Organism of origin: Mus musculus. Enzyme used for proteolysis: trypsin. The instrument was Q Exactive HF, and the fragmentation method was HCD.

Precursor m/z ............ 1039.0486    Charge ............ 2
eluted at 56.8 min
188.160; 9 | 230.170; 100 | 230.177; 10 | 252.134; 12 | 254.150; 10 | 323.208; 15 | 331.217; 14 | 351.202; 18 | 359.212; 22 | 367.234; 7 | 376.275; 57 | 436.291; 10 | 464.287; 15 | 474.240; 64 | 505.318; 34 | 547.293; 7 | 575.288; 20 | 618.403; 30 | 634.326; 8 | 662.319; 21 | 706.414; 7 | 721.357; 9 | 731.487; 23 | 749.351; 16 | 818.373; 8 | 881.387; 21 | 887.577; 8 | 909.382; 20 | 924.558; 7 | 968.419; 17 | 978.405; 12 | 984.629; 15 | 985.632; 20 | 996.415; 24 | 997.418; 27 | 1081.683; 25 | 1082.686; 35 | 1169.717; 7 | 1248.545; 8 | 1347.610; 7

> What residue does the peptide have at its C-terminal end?
Lysine (K).

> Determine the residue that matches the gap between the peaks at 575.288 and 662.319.
Taking the difference yields 87.031, in agreement with serine (S), residue mass 87.032.

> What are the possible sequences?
{"(+229.16)-EDTSSC(+57.02)SPPGVLLEK(+229.16)": "secure"}

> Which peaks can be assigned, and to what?
cleaved tag = 230.170, b2 = 474.240, y1 = 376.275, y2 = 505.318, y3 = 618.403, b7+i = 997.418, y8 = 1081.683, b7 = 996.415, y4 = 731.487, b1 = 359.212, a6 = 881.387, b4 = 662.319, b6 = 909.382, b3 = 575.288, internal PPGV = 351.202, a7 = 968.419, b5 = 749.351, y7 = 984.629, internal PPGVL = 464.287, a1 = 331.217, internal PPG = 252.134, b7-18 = 978.405, internal PGV = 254.150, a5 = 721.357, y6 = 887.577, a4 = 634.326, internal PGVL = 367.234, a3 = 547.293

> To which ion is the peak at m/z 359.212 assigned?
The signal at m/z 359.212 corresponds to b1, namely the first residue (E), charge 1+.

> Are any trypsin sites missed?
No.

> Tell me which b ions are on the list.
b1, b2, b3, b4, b5, b6 and b7.

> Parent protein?
Rho GTPase-activating protein 39 (Arhgap39, P59281), residues 163 to 177.